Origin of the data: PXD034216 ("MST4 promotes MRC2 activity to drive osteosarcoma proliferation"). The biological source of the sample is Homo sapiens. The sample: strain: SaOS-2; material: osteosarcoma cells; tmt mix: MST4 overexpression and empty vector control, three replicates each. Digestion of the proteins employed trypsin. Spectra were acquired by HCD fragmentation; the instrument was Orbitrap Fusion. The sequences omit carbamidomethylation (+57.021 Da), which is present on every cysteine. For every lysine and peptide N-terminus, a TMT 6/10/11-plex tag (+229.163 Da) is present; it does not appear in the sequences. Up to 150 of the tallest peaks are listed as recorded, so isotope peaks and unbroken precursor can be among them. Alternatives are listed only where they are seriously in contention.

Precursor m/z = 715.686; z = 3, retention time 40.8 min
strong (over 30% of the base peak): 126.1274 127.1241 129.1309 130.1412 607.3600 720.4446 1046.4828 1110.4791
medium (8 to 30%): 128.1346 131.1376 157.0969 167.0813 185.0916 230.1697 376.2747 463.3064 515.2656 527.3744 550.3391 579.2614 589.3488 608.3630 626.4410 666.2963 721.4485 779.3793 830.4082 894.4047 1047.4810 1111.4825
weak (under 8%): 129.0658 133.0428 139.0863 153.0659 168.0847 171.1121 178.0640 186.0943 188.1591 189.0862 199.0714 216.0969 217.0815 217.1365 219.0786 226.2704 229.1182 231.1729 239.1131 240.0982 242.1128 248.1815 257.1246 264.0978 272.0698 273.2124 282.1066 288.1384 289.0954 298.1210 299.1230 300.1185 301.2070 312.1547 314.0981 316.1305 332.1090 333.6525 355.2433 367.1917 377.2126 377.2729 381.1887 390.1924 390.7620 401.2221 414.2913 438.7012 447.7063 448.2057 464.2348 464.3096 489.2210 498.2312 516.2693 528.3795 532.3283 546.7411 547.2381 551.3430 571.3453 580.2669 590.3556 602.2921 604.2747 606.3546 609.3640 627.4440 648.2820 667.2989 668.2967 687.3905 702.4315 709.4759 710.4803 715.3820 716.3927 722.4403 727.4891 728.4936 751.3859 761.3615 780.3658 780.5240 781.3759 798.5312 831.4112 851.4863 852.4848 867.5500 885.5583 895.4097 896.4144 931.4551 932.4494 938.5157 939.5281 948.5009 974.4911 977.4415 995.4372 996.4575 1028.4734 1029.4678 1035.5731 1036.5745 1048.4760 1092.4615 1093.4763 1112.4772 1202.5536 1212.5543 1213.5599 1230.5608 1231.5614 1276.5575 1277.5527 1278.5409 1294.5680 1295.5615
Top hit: M[Oxidation]SDSLDTDPSMLGSSK (very high)
Chemical formula: C82[13C]8H151N19[15N]2O34S2 | Monoisotopic mass: 2144.0383 Da | Share of listed intensity explained: 80% | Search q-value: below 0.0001
Ions assigned: 607.3600 [y4], 1110.4791 [b8], 1046.4828 [b8-CH4SO], 126.1274 [reporter ion], 720.4446 [y5], 130.1412 [reporter ion], 129.1309 [reporter ion], 127.1241 [reporter ion], 128.1346 [reporter ion], 131.1376 [reporter ion], 230.1697 [tag ion], 463.3064 [y2], 550.3391 [y3], 608.3630 [y4 isotope], 666.2963 [b4], 185.0916 [int. PS], 167.0813 [int. PS-H2O], 376.2747 [y1], 1111.4825 [b8 isotope], 894.4047 [b6], 1047.4810 [b8-CH4SO isotope], 779.3793 [b5], 830.4082 [b6-CH4SO], 157.0969 [int. PS-CO], 721.4485 [y5 isotope], 579.2614 [b3], 515.2656 [b3-CH4SO], 589.3488 [y4-H2O], 1276.5575 [b10-H2O], 298.1210 [int. PSM-H2O], 851.4863 [y6], 199.0714 [int. DT-H2O], 1035.5731 [y8], 715.3820 [b5-CH4SO], 1112.4772 [b8 2nd isotope], 316.1305 [int. PSM], 895.4097 [b6 isotope], 314.0981 [int. DTD-H2O], 282.1066 [int. DPS-H2O], 217.0815 [int. DT], 667.2989 [b4 isotope], 551.3430 [y3 isotope], 648.2820 [b4-H2O], 831.4112 [b6-CH4SO isotope], 938.5157 [y7], 1277.5527 [b10-H2O isotope], 1048.4760 [b8-CH4SO 2nd isotope], 464.3096 [y2 isotope], 1092.4615 [b8-H2O], 1294.5680 [b10], 702.4315 [y5-H2O], 300.1185 [int. DPS], 609.3640 [y4 2nd isotope], 931.4551 [b7-CH4SO], 751.3859 [a5], 229.1182 [int. LD], 1036.5745 [y8 isotope], 1230.5608 [b10-CH4SO], 852.4848 [y6 isotope], 977.4415 [b7-H2O], 332.1090 [int. DTD], 516.2693 [b3-CH4SO isotope], 896.4144 [b6 2nd isotope], 189.0862 [int. DT-CO], 1295.5615 [b10 isotope], 532.3283 [y3-H2O], 231.1729 [tag ion isotope], 580.2669 [b3 isotope], 668.2967 [b4 2nd isotope], 299.1230 [int. PSM-H2O isotope], 1231.5614 [b10-CH4SO isotope], 464.2348 [b2], 761.3615 [b5-H2O], 186.0943 [int. PS isotope], 219.0786 [int. SM], 171.1121 [int. LG], 168.0847 [int. PS-H2O isotope], 590.3556 [y4-H2O isotope]